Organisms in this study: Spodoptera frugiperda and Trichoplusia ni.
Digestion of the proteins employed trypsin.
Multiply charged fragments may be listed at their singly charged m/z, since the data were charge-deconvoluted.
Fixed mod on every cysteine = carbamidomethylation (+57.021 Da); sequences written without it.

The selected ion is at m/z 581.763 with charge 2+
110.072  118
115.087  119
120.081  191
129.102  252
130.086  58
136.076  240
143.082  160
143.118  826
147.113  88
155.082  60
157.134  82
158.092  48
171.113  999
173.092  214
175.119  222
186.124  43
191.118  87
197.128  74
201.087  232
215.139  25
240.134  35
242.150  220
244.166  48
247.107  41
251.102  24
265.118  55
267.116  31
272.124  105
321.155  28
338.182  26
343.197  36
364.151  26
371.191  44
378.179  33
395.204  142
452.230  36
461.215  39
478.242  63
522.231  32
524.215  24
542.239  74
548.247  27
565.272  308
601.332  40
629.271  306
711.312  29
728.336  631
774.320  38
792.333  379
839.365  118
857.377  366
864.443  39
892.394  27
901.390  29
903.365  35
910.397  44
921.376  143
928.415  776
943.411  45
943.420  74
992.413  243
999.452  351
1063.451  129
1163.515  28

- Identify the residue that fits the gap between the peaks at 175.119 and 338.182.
  For a gap of 163.063, the match is tyrosine (Y), with residue mass 163.063.

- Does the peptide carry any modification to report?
  Yes, the peptide bears oxidation on M7.

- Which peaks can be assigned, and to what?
  115.087 is int(AA-CO); 136.076 is imm(Y); 143.082 is int(AA); 143.118 is a2; 158.092 is y1-NH3; 171.113 is b2; 173.092 is int(AE-CO); 175.119 is y1; 201.087 is int(AE); 242.150 is b3; 251.102 is int(YS); 272.124 is int(AAE); 321.155 is y2-NH3; 338.182 is y2; 343.197 is a4; 364.151 is int(AEY); 371.191 is b4; 378.179 is y3-NH3; 395.204 is y3; 478.242 is y4-CH4SO; 542.239 is y4; 565.272 is y5-CH4SO; 629.271 is y5; 728.336 is y6-CH4SO; 774.320 is y6-H2O; 792.333 is y6; 857.377 is y7-CH4SO; 903.365 is y7-H2O; 921.376 is y7; 928.415 is y8-CH4SO; 992.413 is y8; 999.452 is y9-CH4SO; 1063.451 is y9

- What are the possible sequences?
  VAAEYSM[Oxidation]GYR (confident)